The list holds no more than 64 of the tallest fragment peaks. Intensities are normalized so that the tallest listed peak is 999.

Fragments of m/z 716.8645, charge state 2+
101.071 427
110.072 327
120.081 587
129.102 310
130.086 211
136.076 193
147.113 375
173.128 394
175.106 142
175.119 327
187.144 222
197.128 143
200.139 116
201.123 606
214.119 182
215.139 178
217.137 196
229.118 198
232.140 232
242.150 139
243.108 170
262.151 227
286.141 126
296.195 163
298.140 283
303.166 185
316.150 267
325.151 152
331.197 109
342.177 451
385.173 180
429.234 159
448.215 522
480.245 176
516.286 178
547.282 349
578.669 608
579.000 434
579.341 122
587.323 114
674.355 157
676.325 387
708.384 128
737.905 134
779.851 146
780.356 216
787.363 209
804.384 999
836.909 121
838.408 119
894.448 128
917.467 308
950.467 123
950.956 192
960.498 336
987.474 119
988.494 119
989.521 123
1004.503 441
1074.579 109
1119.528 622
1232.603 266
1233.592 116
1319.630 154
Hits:
  ISIDSIQEVSEGR (firm, 99%)
Theoretical neutral mass: 1431.7205 Da
Precursor error: -4.2 ppm
Explained intensity: 44%
Backbone bonds with an ion: 10 of 12
Species: Mus musculus
Stretches of unproven order: I1-S2, S10-E11
Peak identities:
y1 175.119
y2 232.140
y4 448.215
y5 547.282
y6 676.325
y7 804.384
y8 917.467
y9 1004.503
y10 1119.528
y11 1232.603
b2 201.123
b4 429.234
y7-NH3 787.363
y9-NH3 987.474
b3-H2O 296.195
a2 173.128
int. SID-H2O 298.140
int. SID 316.150
imm. Q 101.071

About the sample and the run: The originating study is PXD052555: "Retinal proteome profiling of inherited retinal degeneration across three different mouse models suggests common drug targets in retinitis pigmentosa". This one is from Mus musculus. Experimental condition: material: retina; genotype: wild type; health: healthy; time: postnatal day 38; setting: dark rearing to postnatal day 28, then cyclic light rearing for 9 days; sex: female. The enzyme used for digestion was trypsin. The instrument was Q Exactive, and the fragmentation method was HCD.